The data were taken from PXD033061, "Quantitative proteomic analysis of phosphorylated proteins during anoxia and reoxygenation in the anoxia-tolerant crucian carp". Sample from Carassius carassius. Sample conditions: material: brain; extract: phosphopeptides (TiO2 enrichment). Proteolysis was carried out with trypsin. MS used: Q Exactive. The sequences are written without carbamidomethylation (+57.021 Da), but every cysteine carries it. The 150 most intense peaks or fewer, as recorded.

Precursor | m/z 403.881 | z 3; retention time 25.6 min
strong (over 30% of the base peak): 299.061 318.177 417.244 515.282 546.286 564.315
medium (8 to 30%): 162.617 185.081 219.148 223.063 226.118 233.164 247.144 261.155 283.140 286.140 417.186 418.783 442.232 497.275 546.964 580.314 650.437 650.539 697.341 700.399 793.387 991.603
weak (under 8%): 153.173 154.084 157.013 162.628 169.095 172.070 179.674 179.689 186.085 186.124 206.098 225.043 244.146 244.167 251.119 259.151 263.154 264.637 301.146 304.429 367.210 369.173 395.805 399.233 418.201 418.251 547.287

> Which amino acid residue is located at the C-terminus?
Lysine, K.

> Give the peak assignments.
y2+ 261.155, y3+ 318.177, y4+ 417.244, y5+ 564.315, b5+ 515.282, b7+ 793.387, y3-NH3+ 301.146, y4-H2O+ 399.233, y10-NH3++ 546.286, b5-H2O+ 497.275, internal GN 172.070, internal FV-CO 219.148, internal FV 247.144, internal EGV 286.140, y4+ isotope 418.251

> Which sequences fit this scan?
TKEGVMFVGNK
Match probability: 99%